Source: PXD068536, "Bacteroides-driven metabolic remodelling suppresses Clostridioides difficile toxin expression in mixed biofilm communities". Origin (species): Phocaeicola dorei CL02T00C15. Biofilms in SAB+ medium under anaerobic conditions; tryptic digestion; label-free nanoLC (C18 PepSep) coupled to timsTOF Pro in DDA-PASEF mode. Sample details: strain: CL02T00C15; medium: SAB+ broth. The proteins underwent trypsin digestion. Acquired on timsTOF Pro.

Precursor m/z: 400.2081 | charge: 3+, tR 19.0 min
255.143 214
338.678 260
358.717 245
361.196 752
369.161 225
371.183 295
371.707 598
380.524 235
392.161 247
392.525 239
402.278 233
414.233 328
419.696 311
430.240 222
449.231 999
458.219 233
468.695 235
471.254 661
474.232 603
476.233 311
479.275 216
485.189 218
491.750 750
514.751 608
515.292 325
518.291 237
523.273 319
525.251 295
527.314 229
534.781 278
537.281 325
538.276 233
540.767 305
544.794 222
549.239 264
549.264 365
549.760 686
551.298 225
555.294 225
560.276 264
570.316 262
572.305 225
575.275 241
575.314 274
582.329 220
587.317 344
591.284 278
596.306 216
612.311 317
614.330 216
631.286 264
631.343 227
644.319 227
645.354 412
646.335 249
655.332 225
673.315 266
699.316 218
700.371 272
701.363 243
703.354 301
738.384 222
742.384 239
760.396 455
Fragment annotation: 402.28 = y3 +VKR, 760.40 = y6 +END, 449.23 = y7(2+) +H, 514.75 = y8(2+) +M, 614.33 = y5-17, 742.38 = y6-18
Possible sequences:
1) GLMHENDVKR [90%]
Mods: none; Elemental formula: C49H83N17O16S; Precursor mass error: +8.4 ppm; Matched intensity: 13%; Bonds covered: 4 of 9; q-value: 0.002; Neutral mass: 1197.602 Da